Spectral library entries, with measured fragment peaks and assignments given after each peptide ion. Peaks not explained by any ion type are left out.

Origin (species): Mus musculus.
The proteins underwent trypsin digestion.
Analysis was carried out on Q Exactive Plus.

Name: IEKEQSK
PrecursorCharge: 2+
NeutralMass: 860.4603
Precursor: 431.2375
m_z: [84.081, 86.097, 102.055, 129.102, 130.086, 147.112, 215.138, 234.144, 243.133, 301.659, 310.173, 344.191, 345.177, 362.203, 365.690, 374.696, 473.235, 491.245, 601.334, 619.339, 730.367, 748.382]
height: [11, 100, 2, 21, 3, 4, 29, 2, 12, 3, 3, 3, 3, 5, 8, 6, 7, 12, 2, 34, 5, 20]
assignment: ["imm(K-NH3)", "imm(L/I)", "imm(E)", "y1-H2O", "y1-NH3", "y1", "a2", "y2", "b2", "y5-NH3^2", "y5^2", "y3-H2O", "y3-NH3", "y3", "y6-H2O^2", "y6^2", "y4-H2O", "y4", "y5-H2O", "y5", "y6-H2O", "y6"]
Estimated confidence: high, 99%

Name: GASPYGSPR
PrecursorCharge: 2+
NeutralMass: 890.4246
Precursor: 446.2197
m_z: [70.066, 101.071, 129.066, 136.075, 175.119, 216.098, 272.172, 338.674, 373.183, 382.188, 416.225, 437.702, 579.287, 676.340, 763.366]
height: [100, 30, 33, 21, 55, 19, 10, 100, 22, 10, 95, 12, 96, 62, 10]
assignment: ["imm(P)", "a2", "b2", "imm(Y)", "y1", "b3", "y2", "y6^2", "y7-H2O^2", "y7^2", "y4", "parent-NH3^2", "y5", "y6", "y7"]
Estimated confidence: high, 99%

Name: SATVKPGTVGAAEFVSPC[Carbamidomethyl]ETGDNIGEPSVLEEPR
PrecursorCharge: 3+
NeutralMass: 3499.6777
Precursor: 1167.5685
m_z: [242.113, 258.090, 260.124, 272.171, 341.182, 359.191, 387.131, 401.213, 474.165, 485.275, 488.180, 520.789, 530.255, 585.310, 643.339, 660.227, 742.408, 811.432, 841.470, 926.492, 969.534, 999.955, 1040.565, 1055.533, 1094.547, 1112.556, 1151.610, 1169.615, 1225.645, 1339.682, 1415.753, 1454.699, 1484.774, 1502.782, 1511.733, 1612.783, 1741.831, 1888.906, 1998.909, 2067.940]
height: [10, 7, 7, 33, 12, 8, 8, 12, 2, 2, 6, 3, 10, 6, 26, 10, 5, 5, 7, 100, 6, 8, 8, 7, 2, 82, 2, 20, 11, 17, 22, 6, 11, 25, 15, 10, 3, 2, 25, 2]
assignment: ["b3-H2O", "internal-PC[Carbamidomethyl]", "b3", "y2", "b4-H2O", "b4", "internal-PC[Carbamidomethyl]E", "y3", "internal-SPC[Carbamidomethyl]E", "b11^2", "internal-PC[Carbamidomethyl]ET", "b12^2", "y4", "b13^2", "y5", "internal-PC[Carbamidomethyl]ETGD", "b8", "y7-H2O", "b9", "y8", "b11", "y18^2", "b12", "y9", "y10-H2O", "y10", "b13-H2O", "b13", "y11", "y12", "b15", "y13", "b16-H2O", "b16", "y14", "y15", "y16", "b19", "y18", "y19-H2O"]
Estimated confidence: high, 99%